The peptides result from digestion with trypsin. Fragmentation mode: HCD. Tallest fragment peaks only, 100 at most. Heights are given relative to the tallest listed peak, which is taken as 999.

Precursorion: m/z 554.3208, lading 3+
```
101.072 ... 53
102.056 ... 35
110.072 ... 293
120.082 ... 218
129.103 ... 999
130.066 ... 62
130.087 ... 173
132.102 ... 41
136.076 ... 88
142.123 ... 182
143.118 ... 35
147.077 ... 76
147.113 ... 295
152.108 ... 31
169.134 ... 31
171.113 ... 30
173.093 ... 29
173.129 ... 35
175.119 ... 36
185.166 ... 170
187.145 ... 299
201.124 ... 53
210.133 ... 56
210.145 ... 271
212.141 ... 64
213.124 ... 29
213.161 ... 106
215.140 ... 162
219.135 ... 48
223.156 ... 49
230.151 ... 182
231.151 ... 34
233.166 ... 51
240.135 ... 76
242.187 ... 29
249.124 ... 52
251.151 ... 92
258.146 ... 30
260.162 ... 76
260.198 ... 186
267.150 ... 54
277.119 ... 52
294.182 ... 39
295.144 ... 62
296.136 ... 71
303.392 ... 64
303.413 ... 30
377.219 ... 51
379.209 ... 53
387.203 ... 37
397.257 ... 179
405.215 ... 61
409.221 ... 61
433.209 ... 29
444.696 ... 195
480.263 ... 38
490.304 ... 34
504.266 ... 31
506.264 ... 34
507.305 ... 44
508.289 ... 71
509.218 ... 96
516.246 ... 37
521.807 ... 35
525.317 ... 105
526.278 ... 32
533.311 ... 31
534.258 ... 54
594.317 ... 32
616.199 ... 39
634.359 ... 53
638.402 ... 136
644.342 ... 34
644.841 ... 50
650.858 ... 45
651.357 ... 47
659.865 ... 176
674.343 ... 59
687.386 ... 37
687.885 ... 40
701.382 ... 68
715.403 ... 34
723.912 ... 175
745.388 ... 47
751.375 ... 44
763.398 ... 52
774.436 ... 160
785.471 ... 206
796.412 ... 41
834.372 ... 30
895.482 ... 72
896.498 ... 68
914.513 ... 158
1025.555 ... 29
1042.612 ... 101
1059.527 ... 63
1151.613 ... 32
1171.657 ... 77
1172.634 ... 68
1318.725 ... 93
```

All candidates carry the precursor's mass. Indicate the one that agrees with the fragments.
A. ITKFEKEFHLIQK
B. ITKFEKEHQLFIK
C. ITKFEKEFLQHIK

Answer C: ITKFEKEFLQHIK.

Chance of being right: 0.99
Identified fragments:
  101.072 imm(Q)
  102.056 imm(E)
  110.072 imm(H)
  120.082 imm(F)
  129.103 y1-H2O
  130.087 y1-NH3
  147.113 y1
  187.145 a2
  212.141 internal TK-H2O
  215.140 b2
  223.156 internal HI-CO
  230.151 internal TK
  240.135 internal EK-H2O
  242.187 y2-H2O
  249.124 internal FE-CO
  251.151 internal HI
  258.146 internal EK
  260.198 y2
  277.119 internal FE
  377.219 internal TKF
  379.209 internal LQH
  387.203 internal KFE-H2O
  397.257 y3
  405.215 internal KFE
  490.304 b4
  506.264 internal TKFE
  507.305 y4-H2O
  508.289 y4-NH3
  521.807 y8(2+)
  525.317 y4
  526.278 internal FLQH
  533.311 internal KFEK
  534.258 internal FEKE
  638.402 y5
  650.858 y10-H2O(2+)
  651.357 y10-NH3(2+)
  659.865 y10(2+)
  701.382 b11(2+)
  715.403 y11-NH3(2+)
  723.912 y11(2+)
  774.436 y12(2+)
  785.471 y6
  896.498 y7-H2O
  914.513 y7
  1042.612 y8
  1171.657 y9
  1318.725 y10